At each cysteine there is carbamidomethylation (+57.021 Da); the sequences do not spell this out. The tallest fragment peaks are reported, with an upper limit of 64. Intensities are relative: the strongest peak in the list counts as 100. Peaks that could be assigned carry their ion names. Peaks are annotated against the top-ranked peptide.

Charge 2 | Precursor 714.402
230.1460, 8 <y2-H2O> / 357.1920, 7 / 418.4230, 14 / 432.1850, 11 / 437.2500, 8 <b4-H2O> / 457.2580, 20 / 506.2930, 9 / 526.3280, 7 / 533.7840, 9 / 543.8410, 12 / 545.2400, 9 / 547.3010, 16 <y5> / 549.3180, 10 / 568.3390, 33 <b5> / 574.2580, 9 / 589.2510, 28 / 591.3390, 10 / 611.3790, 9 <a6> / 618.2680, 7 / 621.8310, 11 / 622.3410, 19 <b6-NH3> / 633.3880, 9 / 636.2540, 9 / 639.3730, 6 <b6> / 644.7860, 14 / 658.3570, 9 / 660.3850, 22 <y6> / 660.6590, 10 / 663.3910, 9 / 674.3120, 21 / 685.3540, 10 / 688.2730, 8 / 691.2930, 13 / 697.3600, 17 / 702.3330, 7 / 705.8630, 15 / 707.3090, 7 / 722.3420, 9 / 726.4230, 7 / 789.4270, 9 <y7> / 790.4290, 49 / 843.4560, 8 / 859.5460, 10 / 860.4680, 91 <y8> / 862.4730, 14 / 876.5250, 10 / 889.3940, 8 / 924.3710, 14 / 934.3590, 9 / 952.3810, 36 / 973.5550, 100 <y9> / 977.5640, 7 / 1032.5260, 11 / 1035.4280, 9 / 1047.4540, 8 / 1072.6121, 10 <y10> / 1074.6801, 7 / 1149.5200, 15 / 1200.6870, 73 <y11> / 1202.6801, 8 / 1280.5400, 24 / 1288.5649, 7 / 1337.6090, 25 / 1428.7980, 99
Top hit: LNQVLAELDAITK, firm, 99%
Mods: none
Theoretical neutral mass: 1426.8031 Da
Cleavages seen: 7 of 12
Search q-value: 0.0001
Species: Periconia digitata
Termini: one end was not made by the enzyme

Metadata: Organism(s): Periconia digitata. Experimental condition: strain: Y3 (CNCM I-4278); material: mycelium. Digestion was done with trypsin. MS used: timsTOF Pro.